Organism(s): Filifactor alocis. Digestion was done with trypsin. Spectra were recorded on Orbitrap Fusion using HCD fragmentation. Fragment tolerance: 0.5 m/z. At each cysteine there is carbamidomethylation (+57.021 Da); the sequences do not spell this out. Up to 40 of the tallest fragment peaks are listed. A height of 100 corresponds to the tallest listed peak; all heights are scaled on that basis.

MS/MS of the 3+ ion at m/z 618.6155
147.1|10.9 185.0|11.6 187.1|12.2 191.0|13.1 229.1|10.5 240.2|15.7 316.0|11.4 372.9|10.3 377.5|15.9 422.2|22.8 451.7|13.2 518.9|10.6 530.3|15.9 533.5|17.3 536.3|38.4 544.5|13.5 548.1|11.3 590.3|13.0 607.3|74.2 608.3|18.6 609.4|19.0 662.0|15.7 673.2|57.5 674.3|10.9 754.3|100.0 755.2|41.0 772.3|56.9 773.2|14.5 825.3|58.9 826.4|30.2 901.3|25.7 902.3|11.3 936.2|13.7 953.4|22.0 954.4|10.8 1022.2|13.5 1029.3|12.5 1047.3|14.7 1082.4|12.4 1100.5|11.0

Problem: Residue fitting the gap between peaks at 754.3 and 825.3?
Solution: Gap: 71.0 | Match: alanine (A) | Residue mass: 71.0

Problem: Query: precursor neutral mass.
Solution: Evaluating 3 × (m/z − 1.00728) gives 1852.825 Da.

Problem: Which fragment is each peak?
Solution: 147.1 [y1], 422.2 [y4], 536.3 [y5], 590.3 [y6-NH3], 607.3 [y6], 608.3 [y6 isotope], 673.2 [b6], 674.3 [b6 isotope], 754.3 [y7], 755.2 [y7 isotope], 772.3 [b7], 773.2 [b7 isotope], 825.3 [y8], 826.4 [y8 isotope], 901.3 [b8], 902.3 [b8 isotope], 953.4 [y9], 954.4 [y9 isotope], 1029.3 [b9], 1082.4 [y10 or b10-H2O], 1100.5 [b10]

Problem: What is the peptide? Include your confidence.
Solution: KNEGDEVEQAFANSGMK
Certainty: very strong, 99%

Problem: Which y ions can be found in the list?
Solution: y1, y4, y5, y6, y7, y8 and y9.